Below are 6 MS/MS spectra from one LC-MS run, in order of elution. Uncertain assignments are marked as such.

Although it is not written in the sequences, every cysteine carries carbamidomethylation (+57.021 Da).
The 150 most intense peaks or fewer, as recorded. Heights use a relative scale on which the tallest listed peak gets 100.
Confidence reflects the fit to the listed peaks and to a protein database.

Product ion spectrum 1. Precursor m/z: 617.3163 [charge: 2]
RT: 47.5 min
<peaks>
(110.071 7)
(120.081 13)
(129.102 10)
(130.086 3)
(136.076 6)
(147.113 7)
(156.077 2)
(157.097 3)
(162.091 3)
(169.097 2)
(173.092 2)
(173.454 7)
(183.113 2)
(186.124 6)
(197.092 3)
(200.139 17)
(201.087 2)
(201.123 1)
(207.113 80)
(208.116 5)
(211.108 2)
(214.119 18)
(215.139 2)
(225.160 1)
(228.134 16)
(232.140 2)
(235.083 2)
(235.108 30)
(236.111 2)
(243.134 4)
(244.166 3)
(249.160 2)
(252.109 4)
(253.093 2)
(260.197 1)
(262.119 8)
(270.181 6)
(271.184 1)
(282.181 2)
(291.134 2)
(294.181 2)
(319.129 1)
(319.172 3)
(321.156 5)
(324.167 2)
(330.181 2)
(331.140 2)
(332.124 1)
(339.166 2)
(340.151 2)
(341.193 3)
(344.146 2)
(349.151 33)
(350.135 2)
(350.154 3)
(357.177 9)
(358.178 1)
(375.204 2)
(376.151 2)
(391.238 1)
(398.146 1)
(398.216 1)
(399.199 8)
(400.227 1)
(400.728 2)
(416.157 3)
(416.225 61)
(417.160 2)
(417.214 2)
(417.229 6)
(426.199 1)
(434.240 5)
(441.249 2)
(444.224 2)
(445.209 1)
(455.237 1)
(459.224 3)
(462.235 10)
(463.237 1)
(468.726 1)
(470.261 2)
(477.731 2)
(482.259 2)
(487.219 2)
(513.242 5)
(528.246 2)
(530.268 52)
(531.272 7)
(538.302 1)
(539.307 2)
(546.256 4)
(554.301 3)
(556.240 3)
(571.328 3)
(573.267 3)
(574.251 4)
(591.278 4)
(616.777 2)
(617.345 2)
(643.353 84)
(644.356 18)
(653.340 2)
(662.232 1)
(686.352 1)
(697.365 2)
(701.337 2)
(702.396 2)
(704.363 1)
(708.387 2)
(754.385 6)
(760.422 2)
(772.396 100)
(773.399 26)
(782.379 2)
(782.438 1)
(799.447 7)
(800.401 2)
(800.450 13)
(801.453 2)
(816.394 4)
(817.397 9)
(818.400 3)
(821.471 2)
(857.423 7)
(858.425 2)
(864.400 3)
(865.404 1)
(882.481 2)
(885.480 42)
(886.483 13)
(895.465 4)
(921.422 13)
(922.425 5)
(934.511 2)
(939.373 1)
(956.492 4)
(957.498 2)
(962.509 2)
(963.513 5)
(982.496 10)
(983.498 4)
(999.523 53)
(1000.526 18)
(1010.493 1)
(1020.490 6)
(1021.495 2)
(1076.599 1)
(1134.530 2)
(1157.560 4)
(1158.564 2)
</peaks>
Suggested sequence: SFNLELNPSRG (prob. 99%)
Protein match: DNA-directed RNA polymerase subunit beta' (rpoC, A0AA86AKX5)
Location: 1498-1508
Fragment ions:
- 772.396: y7
- 643.353: y6
- 207.113: a2
- 416.225: y4
- 999.523: y9
- 530.268: y5
- 885.480: y8
- 349.151: b3
- 235.108: b2
- 773.399: y7 M+1
- 1000.526: y9 M+1
- 644.356: y6 M+1
- 200.139: internal NL-CO
- 228.134: internal NL
- 886.483: y8 M+1
- 120.081: imm F
- 982.496: y9-NH3
- 462.235: b4
- 357.177: internal NLE
- 399.199: y4-NH3
- 262.119: internal FN
- 531.272: y5 M+1
- 754.385: y7-H2O
- 417.229: y4 M+1
- 434.240: y8-H2O++
- 208.116: a2 M+1
- 513.242: y5-NH3
- 321.156: a3
- 574.251: b5-NH3
- 983.498: y9-NH3 M+1
- 243.134: internal LE
- 591.278: b5
- 350.154: b3 M+1
- 573.267: b5-H2O
- 341.193: internal PSR
- 319.172: y3
- 236.111: b2 M+1
- 232.140: y2
- 331.140: b3-H2O
- 470.261: internal NLEL
- 375.204: internal FNL
- 444.224: b4-H2O
- 800.401: b7-H2O
- 339.166: internal NLE-H2O
- 215.139: internal LE-CO
- 358.178: internal NLE M+1
- 686.352: b6-H2O
- 463.237: b4 M+1
- 455.237: internal NPSR
- 704.363: b6
- 445.209: b4-NH3
- 332.124: b3-NH3
- 398.216: y4-H2O

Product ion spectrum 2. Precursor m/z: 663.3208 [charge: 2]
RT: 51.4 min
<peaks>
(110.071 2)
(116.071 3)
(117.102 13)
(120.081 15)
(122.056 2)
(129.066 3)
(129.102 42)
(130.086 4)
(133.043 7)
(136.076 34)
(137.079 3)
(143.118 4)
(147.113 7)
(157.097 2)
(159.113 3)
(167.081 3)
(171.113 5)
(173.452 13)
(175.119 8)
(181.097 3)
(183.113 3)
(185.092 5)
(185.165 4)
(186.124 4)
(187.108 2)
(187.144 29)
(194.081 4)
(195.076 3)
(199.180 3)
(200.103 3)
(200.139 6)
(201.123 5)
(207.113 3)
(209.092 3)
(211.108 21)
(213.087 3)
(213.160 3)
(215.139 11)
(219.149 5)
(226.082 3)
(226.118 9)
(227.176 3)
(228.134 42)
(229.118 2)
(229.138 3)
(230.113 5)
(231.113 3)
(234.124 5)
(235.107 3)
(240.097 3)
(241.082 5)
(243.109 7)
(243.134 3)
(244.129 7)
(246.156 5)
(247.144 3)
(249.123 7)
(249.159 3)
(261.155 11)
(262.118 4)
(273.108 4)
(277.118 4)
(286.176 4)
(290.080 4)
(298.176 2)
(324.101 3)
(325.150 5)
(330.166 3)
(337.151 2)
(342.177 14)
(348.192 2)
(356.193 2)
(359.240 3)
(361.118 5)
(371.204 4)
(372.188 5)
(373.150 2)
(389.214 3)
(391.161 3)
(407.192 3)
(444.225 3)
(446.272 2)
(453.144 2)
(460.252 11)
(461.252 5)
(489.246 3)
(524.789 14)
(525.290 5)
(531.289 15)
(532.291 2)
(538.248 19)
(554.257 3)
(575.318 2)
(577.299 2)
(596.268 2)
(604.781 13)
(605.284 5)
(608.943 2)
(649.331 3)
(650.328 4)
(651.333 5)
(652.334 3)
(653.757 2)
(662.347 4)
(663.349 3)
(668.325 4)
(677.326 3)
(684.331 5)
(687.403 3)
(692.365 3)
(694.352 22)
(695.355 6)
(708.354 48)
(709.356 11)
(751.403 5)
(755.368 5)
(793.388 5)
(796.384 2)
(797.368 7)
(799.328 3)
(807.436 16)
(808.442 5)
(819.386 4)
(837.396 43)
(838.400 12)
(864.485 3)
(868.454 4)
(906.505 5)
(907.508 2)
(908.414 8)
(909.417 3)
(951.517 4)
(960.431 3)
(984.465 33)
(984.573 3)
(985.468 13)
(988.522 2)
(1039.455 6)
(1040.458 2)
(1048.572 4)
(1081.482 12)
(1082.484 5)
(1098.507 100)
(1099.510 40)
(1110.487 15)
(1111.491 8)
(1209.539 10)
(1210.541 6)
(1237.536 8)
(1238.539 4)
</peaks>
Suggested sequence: unknown

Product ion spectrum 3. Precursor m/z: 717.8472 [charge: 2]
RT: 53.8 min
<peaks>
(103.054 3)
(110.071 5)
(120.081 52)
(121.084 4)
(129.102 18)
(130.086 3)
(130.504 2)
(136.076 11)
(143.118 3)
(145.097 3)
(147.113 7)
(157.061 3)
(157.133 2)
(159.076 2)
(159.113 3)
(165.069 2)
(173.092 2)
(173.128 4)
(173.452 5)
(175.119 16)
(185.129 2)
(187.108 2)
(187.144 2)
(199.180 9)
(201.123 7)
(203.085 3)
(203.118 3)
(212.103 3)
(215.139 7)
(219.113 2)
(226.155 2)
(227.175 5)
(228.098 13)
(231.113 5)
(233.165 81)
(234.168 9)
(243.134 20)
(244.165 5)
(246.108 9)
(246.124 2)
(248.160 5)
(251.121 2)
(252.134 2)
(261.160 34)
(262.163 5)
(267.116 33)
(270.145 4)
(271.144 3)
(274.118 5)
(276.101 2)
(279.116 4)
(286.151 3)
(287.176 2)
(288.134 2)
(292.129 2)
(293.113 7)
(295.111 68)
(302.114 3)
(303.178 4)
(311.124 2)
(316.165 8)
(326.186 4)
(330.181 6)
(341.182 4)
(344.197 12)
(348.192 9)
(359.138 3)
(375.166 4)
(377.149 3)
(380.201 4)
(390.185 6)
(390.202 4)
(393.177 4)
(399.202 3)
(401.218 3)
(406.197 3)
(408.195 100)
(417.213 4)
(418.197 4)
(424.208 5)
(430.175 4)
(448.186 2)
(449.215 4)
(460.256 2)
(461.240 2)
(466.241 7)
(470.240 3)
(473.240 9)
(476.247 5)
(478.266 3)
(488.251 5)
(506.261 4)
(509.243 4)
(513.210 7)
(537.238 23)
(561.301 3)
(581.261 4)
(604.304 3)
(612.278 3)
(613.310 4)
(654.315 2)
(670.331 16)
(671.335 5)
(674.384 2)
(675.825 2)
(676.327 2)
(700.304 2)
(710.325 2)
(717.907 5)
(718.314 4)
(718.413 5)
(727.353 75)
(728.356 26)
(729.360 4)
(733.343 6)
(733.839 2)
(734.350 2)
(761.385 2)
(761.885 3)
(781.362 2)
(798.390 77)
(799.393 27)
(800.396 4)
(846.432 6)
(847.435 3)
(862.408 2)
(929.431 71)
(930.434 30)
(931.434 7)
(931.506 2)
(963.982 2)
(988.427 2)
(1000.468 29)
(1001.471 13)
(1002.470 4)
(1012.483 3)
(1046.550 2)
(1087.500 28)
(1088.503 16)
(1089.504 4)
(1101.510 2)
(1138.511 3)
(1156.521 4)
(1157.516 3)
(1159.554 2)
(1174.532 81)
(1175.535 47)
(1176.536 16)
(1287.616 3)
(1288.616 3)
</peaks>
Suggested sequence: FLSSAMAGGFYQR (prob. 99%)
Protein match: 1-deoxy-D-xylulose-5-phosphate synthase (dxs, A0AA86AJA6)
Location: 181-193
Fragment ions:
- 1174.532: y11
- 233.165: a2
- 798.390: y7
- 727.353: y6
- 929.431: y8
- 120.081: imm F
- 1175.535: y11 M+1
- 261.160: b2
- 930.434: y8 M+1
- 1000.468: y9
- 1087.500: y10
- 799.393: y7 M+1
- 728.356: y6 M+1
- 670.331: y5
- 1176.536: y11 M+2
- 175.119: y1
- 1088.503: y10 M+1
- 1001.471: y9 M+1
- 228.098: internal SSA-H2O
- 136.076: imm Y
- 234.168: a2 M+1
- 246.108: internal SSA
- 348.192: b3
- 931.434: y8 M+2
- 201.123: internal LS
- 466.241: y3
- 330.181: b3-H2O
- 488.251: b5-H2O
- 262.163: b2 M+1
- 671.335: y5 M+1
- 800.396: y7 M+2
- 506.261: b5
- 1089.504: y10 M+2
- 729.360: y6 M+2
- 613.310: y4
- 417.213: b4-H2O
- 173.128: internal LS-CO
- 303.178: y2
- 1156.521: y11-H2O
- 121.084: imm F M+1
- 1002.470: y9 M+2
- 449.215: y3-NH3
- 1287.616: y12
- 478.266: a5
- 203.085: internal AM
- 286.151: y2-NH3
- 1288.616: y12 M+1
- 1157.516: y11-H2O M+1
- 377.149: internal SSAM
- 159.076: internal SA
- 292.129: internal YQ
- 781.362: y7-NH3
- 710.325: y6-NH3

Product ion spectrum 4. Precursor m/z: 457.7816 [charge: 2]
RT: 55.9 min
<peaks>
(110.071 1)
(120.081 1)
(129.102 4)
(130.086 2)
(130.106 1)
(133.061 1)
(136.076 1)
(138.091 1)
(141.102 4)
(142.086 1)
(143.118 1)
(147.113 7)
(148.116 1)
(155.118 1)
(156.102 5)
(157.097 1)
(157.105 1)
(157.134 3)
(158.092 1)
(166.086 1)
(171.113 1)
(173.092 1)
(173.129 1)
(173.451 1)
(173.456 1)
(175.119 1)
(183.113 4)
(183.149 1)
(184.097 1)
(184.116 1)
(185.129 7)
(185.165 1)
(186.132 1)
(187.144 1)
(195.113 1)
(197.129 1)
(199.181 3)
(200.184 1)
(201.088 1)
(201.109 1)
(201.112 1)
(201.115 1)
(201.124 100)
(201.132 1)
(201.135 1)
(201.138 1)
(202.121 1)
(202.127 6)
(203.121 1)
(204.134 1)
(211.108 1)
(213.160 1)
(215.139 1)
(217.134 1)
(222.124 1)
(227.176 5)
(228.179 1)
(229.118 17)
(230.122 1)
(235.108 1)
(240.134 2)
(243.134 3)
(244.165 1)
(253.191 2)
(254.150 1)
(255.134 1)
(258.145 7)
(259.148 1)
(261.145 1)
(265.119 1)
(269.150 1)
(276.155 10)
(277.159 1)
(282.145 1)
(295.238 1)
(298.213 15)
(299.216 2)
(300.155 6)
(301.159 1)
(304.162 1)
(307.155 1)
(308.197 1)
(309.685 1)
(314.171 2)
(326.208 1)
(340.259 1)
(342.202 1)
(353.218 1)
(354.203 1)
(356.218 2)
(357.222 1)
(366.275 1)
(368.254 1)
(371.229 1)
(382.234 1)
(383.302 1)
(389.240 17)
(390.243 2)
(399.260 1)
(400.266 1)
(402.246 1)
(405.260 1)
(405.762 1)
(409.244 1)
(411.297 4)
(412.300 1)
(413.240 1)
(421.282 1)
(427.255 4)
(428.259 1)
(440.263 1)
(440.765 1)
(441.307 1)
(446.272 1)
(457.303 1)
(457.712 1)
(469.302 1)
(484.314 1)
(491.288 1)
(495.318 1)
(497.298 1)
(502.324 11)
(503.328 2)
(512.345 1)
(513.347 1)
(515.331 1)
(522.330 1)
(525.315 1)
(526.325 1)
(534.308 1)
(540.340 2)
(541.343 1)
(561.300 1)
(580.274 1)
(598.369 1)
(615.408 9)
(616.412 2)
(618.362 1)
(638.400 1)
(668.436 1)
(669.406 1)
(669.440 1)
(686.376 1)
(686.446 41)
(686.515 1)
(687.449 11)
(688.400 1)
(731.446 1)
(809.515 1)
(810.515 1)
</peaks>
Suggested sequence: DIALILEK (prob. 99%)
Fragment ions:
- 201.124: a2
- 686.446: y6
- 229.118: b2
- 389.240: y3
- 298.213: internal IAL
- 502.324: y4
- 687.449: y6 M+1
- 276.155: y2
- 615.408: y5
- 185.129: internal IA
- 258.145: y2-H2O
- 147.113: y1
- 300.155: b3
- 227.176: internal LI
- 129.102: y1-H2O
- 411.297: internal IALI
- 199.181: internal LI-CO
- 157.134: internal IA-CO
- 243.134: internal LE
- 616.412: y5 M+1
- 130.086: y1-NH3
- 356.218: internal ILE
- 503.328: y4 M+1
- 390.243: y3 M+1
- 299.216: internal IAL M+1
- 340.259: internal LIL
- 215.139: internal LE-CO
- 413.240: b4
- 230.122: b2 M+1
- 668.436: y6-H2O
- 469.302: internal LILE
- 371.229: y3-H2O
- 277.159: y2 M+1
- 412.300: internal IALI M+1
- 259.148: y2-H2O M+1
- 301.159: b3 M+1
- 211.108: b2-H2O
- 228.179: internal LI M+1
- 186.132: internal IA M+1
- 526.325: b5
- 282.145: b3-H2O
- 148.116: y1 M+1
- 484.314: y4-H2O
- 357.222: internal ILE M+1
- 130.106: y1-H2O M+1
- 669.440: y6-H2O M+1
- 200.184: internal LI-CO M+1

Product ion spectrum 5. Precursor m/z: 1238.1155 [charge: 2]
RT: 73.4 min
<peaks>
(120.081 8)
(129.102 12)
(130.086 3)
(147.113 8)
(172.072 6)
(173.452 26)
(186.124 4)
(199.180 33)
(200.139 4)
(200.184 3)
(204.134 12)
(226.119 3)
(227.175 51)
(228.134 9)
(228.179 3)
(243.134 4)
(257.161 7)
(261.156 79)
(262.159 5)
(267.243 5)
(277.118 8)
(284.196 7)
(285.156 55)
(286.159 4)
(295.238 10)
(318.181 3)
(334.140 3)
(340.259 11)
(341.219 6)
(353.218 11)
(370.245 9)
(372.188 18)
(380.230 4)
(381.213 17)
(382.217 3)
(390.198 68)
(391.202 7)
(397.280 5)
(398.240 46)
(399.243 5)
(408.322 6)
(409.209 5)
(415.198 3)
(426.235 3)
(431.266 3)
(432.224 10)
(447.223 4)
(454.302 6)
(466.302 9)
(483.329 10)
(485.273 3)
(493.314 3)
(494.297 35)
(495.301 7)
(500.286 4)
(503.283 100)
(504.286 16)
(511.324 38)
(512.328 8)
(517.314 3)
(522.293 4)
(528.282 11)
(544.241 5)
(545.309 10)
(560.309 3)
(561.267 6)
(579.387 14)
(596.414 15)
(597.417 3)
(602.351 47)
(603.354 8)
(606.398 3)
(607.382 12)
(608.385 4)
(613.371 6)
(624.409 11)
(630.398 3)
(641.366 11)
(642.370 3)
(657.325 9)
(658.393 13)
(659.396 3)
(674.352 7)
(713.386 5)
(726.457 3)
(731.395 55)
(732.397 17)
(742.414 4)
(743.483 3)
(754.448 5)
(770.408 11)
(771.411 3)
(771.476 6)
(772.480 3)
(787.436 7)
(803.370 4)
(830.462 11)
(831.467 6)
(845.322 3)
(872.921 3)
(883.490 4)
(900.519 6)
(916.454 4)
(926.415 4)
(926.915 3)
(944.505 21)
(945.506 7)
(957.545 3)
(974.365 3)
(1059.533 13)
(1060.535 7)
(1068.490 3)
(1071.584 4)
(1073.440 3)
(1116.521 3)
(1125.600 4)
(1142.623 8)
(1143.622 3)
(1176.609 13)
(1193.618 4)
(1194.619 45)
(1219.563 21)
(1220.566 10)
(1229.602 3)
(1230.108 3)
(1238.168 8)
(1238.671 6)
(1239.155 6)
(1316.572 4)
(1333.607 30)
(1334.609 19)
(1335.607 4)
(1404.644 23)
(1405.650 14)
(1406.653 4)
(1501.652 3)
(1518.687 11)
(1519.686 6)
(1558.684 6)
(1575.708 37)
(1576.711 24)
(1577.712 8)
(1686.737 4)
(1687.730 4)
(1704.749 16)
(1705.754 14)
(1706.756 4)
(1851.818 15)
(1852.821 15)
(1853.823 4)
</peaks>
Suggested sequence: LIINGLFEGNANCDNVEVLEGGK (prob. 99%)
Protein match: Bactofilin domain-containing protein (SMUL_2252, A0AA86AMF5)
Location: 69-91
Fragment ions:
- 503.283: y5
- 261.156: y3
- 390.198: y4
- 285.156: internal ING
- 731.395: y7
- 227.175: b2
- 602.351: y6
- 398.240: internal IING
- 511.324: b5
- 1575.708: y15
- 494.297: b5-NH3
- 199.180: a2
- 1333.607: y12
- 1576.711: y15 M+1
- 1404.644: y13
- 944.505: y9
- 1219.563: y11
- 1334.609: y12 M+1
- 372.188: y4-H2O
- 732.397: y7 M+1
- 504.286: y5 M+1
- 1704.749: y16
- 596.414: a6
- 1851.818: y17
- 1852.821: y17 M+1
- 1705.754: y16 M+1
- 1405.650: y13 M+1
- 1059.533: y10
- 607.382: b6-NH3
- 129.102: y1-H2O
- 204.134: y2
- 830.462: y8
- 624.409: b6
- 340.259: b3
- 1518.687: y14
- 432.224: internal NGLF
- 1220.566: y11 M+1
- 483.329: a5
- 228.134: internal IN
- 603.354: y6 M+1
- 147.113: y1
- 277.118: internal FE
- 120.081: imm F
- 512.328: b5 M+1
- 1577.712: y15 M+2
- 1142.623: b11
- 391.202: y4 M+1
- 495.301: b5-NH3 M+1
- 1060.535: y10 M+1
- 945.506: y9 M+1
- 900.519: b8
- 831.467: y8 M+1
- 771.476: b7
- 172.072: internal NG
- 341.219: internal IIN
- 454.302: b4
- 1558.684: y15-NH3
- 1519.686: y14 M+1
- 754.448: b7-NH3
- 262.159: y3 M+1
- 399.243: internal IING M+1
- 713.386: y7-H2O
- 447.223: internal GLFE
- 1706.756: y16 M+2
- 243.134: internal LE
- 883.490: b8-NH3
- 1316.572: y12-NH3
- 1406.653: y13 M+2
- 200.139: internal IN-CO
- 1335.607: y12 M+2
- 286.159: internal ING M+1
- 926.415: y17++
- 1687.730: y16-H2O M+1
- 1853.823: y17 M+2
- 1125.600: b11-NH3
- 1686.737: y16-H2O
- 608.385: b6-NH3 M+1
- 186.124: y2-H2O
- 1071.584: b10
- 318.181: internal GLF
- 743.483: a7
- 772.480: b7 M+1
- 1230.108: parent-NH3++ M+1
- 130.086: y1-NH3
- 606.398: b6-H2O
- 1229.602: parent-NH3++
- 957.545: b9
- 1501.652: y14-NH3
- 1143.622: b11 M+1
- 200.184: a2 M+1
- 1116.521: y21-NH3++
- 597.417: a6 M+1
- 493.314: b5-H2O
- 485.273: y5-H2O
- 334.140: internal FEG
- 228.179: b2 M+1
- 926.915: y17++ M+1
- 1068.490: y20++

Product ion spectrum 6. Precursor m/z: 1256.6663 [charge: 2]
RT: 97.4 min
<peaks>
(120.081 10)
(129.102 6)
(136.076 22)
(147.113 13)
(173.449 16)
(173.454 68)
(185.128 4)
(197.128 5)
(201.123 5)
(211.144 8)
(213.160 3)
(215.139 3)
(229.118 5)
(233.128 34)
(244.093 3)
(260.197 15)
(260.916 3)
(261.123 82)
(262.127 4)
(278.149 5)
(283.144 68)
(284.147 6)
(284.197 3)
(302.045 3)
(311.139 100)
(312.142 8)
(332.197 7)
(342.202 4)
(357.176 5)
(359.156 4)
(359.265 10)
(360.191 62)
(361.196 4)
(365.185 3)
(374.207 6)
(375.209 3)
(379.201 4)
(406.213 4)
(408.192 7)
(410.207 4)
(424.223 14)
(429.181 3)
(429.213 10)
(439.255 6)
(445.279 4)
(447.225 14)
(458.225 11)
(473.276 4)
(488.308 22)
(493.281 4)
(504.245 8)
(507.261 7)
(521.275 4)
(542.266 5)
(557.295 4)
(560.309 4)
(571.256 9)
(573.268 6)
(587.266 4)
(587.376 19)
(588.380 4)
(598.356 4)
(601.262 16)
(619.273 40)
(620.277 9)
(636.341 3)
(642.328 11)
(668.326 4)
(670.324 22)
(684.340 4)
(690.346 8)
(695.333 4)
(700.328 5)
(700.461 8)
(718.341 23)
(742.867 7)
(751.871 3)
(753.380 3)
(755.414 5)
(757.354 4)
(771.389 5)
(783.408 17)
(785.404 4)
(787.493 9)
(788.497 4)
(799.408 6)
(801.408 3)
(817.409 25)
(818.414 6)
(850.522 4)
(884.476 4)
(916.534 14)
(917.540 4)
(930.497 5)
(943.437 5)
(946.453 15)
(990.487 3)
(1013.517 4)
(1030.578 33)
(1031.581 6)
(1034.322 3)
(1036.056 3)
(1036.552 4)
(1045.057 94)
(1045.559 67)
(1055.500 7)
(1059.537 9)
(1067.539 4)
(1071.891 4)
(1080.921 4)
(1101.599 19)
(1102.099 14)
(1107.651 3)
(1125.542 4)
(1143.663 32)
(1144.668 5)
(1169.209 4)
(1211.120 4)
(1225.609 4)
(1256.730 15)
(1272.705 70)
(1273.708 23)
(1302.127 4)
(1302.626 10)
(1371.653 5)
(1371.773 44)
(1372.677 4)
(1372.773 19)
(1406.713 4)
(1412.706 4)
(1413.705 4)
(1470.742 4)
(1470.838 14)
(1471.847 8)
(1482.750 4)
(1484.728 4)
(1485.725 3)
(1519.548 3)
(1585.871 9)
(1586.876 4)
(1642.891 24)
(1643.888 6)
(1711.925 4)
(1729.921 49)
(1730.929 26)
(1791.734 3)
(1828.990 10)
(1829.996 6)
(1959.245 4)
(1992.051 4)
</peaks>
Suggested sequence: FYIPYVSGDVVELNESIVEVIK (prob. 99%)
Protein match: DNA-directed RNA polymerase subunit beta' (rpoC, A0AA86AKX5)
Location: 1031-1052
Fragment ions:
- 311.139: b2
- 1045.057: y19++
- 261.123: internal PY
- 1272.705: y11
- 283.144: a2
- 1045.559: y19++ M+1
- 360.191: internal PYV
- 1729.921: y16
- 1371.773: y12
- 619.273: internal PYVSGD
- 233.128: internal PY-CO
- 1030.578: y9
- 1143.663: y10
- 1730.929: y16 M+1
- 1642.891: y15
- 1273.708: y11 M+1
- 136.076: imm Y
- 488.308: y4
- 1372.773: y12 M+1
- 1101.599: y20++
- 587.376: y5
- 783.408: b6
- 260.197: y2
- 1470.838: y13
- 447.225: internal PYVS
- 916.534: y8
- 1102.099: y20++ M+1
- 424.223: b3
- 147.113: y1
- 120.081: imm F
- 359.265: y3
- 1828.990: y17
- 620.277: internal PYVSGD M+1
- 1585.871: y14
- 787.493: y7
- 1471.847: y13 M+1
- 211.144: internal IP
- 700.461: y6
- 312.142: b2 M+1
- 504.245: internal PYVSG
- 374.207: internal YIP
- 284.147: a2 M+1
- 1829.996: y17 M+1
- 1031.581: y9 M+1
- 129.102: y1-H2O
- 1643.888: y15 M+1
- 755.414: a6
- 229.118: internal VE
- 201.123: internal SI
- 357.176: internal ELN
- 1144.668: y10 M+1
- 917.540: y8 M+1
- 1482.750: b13
- 361.196: internal PYV M+1
- 1036.552: y19-H2O++ M+1
- 359.156: internal VSGD
- 473.276: internal IPYV
- 1586.876: y14 M+1
- 588.380: y5 M+1
- 788.497: y7 M+1
- 493.281: a4
- 406.213: b3-H2O
- 521.275: b4
- 684.340: b5
- 342.202: internal VEL
- 1711.925: y16-H2O
- 262.127: internal PY M+1
- 1992.051: y18
- 375.209: internal YIP M+1
- 1036.056: y19-H2O++
- 213.160: internal IV
- 244.093: internal NE

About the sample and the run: The study's record names Sulfurospirillum multivorans and Sulfurospirillum cavolei NBRC 109482. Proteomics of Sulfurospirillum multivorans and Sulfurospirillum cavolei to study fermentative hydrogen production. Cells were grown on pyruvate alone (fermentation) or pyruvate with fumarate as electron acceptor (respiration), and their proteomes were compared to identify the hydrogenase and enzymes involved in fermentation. Conditions of this sample: material: cells; extract: crude extract, short SDS gel cleanup. Peptides were produced with trypsin as the protease. How were the spectra acquired? On Orbitrap Fusion, using HCD.